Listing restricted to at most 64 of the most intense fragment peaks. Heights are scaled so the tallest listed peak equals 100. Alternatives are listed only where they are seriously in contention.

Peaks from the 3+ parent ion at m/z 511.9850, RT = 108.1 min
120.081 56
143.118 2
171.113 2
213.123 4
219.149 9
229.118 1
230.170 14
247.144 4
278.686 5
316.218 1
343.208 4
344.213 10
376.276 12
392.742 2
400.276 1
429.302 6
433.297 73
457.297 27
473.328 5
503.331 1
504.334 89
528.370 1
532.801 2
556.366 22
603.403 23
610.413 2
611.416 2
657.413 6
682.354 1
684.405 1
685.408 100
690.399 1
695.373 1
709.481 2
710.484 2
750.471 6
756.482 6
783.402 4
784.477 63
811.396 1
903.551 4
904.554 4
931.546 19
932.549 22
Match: [TMT6plex]-NIVEVFVAGK[TMT6plex]
Probability: 0.99
Mods: a TMT 6/10/11-plex tag on the N-terminus and a TMT 6/10/11-plex tag on K10; Molecular formula: C66[13C]8H122N14[15N]2O18; Error: -0.0 ppm; Precursor neutral mass: 1532.933 Da; Order not shown by the fragments: none
Ion assignments: 376.276 -> y1, 433.297 -> y2, 504.334 -> y3, 603.403 -> y4, 750.471 -> y5, 344.213 -> b1, 457.297 -> b2, 556.366 -> b3, 685.408 -> b4, 784.477 -> b5, 931.546 -> b6, 316.218 -> a1, 429.302 -> a2, 528.370 -> a3, 657.413 -> a4, 756.482 -> a5, 903.551 -> a6, 143.118 -> internal VA-CO, 171.113 -> internal VA, 219.149 -> internal VF-CO, 229.118 -> internal VE, 247.144 -> internal VF, 120.081 -> Imm-F, 230.170 -> tag ion, 904.554 -> a6 iso1, 932.549 -> b6 iso1

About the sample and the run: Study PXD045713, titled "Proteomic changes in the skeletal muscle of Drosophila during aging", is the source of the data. Sample species: Drosophila melanogaster. Experimental condition: run type: fraction series; strain: w1118; material: thorax (skeletal muscle), male; mixed conditions: age 1 week and 8 weeks; fraction: 13. Proteolytic enzyme: trypsin. Run on Orbitrap Fusion, fragmented with HCD.